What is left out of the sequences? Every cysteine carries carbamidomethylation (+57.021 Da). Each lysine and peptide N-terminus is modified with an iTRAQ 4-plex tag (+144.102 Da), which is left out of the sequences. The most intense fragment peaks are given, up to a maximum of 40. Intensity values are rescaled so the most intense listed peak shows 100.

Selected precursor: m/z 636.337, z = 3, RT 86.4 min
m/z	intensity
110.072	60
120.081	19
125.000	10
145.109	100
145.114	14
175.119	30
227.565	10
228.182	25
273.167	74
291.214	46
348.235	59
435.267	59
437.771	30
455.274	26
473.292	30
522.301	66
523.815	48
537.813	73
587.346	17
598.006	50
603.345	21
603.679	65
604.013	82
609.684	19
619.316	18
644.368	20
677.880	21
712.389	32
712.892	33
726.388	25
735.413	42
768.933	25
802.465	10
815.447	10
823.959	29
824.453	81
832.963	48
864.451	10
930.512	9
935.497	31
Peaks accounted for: 291.214 = y1 +K; 348.235 = y2 +G; 435.267 = y3 +S; 522.301 = y4 +S; 735.413 = y6 +VN; 864.451 = y7 +E; 935.497 = y8 +A; 677.880 = y10++ +FK; 273.167 = b1 +Q; 619.316 = y5-NH3; 712.389 = y11-H3PO4++; 768.933 = y12-H3PO4++; 455.274 = b3-H3PO4; 437.771 = b5-H3PO4++; 473.292 = b6-H3PO4++; 537.813 = b7-H3PO4++; 587.346 = b8-H3PO4++; 644.368 = b9-H3PO4++; 603.679 = prec-H3PO4+++; 120.081 = imm(F); 145.109 = tag ion; 604.013 = prec-H3PO4+++ 13C; 712.892 = y11-H3PO4++ 13C
Leading candidate: QIS(ph)FKAEVNSSGK
Est. probability: 0.99
Next best: none close
Modified residues: phosphorylation on S3 | Chemical formula: C72[13C]9H136N20[15N]3O27P | Monoisotopic mass: 1905.9927 Da | Matched intensity: 66% | Protein: Ubiquitin-conjugating enzyme E2 J1 (Ube2j1, Q9JJZ4) | Position in protein: 182-194 | Observed mass: 1905.989 Da | Residues whose order the peaks leave open: I2-S3, F4-K5, V8-N9

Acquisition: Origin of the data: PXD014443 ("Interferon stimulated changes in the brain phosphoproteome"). The sample analysed here came from Mus musculus. The sample: material: primary astrocytes; extract: singly phosphorylated peptides; fraction: 2. Protease for the digest: trypsin. Spectra from Q Exactive.